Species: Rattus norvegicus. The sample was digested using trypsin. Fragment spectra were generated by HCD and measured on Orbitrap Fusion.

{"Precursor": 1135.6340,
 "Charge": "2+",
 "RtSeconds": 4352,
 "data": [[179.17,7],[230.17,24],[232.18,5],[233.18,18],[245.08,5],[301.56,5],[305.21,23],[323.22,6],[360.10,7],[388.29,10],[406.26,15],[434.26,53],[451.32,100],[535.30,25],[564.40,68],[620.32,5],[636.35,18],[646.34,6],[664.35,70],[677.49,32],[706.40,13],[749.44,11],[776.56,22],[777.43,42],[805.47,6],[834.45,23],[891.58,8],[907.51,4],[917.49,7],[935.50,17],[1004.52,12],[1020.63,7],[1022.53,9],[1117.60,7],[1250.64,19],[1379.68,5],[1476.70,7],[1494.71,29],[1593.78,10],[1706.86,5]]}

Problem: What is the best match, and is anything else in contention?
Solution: [+304.2071]-ETELGTSLDEDVILK[+304.2071]
Est. probability: 0.99
Could also be: none in contention

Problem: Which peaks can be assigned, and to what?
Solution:
DE internal 245.08
cleaved tag 305.21
DED internal 360.10
a_1 406.26
b_1 434.26
y_1 451.32
b_2 535.30
y_2 564.40
a_3 636.35
b_3-H2O 646.34
b_3 664.35
y_3 677.49
a_4 749.44
y_4 776.56
b_4 777.43
b_5 834.45
y_5 891.58
a_6 907.51
b_6-H2O 917.49
b_6 935.50
b_7-H2O 1004.52
y_6 1020.63
b_7 1022.53
b_8-H2O 1117.60
b_9 1250.64
b_10 1379.68
b_11-H2O 1476.70
b_11 1494.71
b_12 1593.78
b_13 1706.86

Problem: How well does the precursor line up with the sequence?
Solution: A theoretical m/z of 1135.6348 puts the error at -0.7 ppm.

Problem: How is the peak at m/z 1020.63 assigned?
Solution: The peak at m/z 1020.63 belongs to y_6, i.e. the last 6 residues (EDVILK), charge 1+.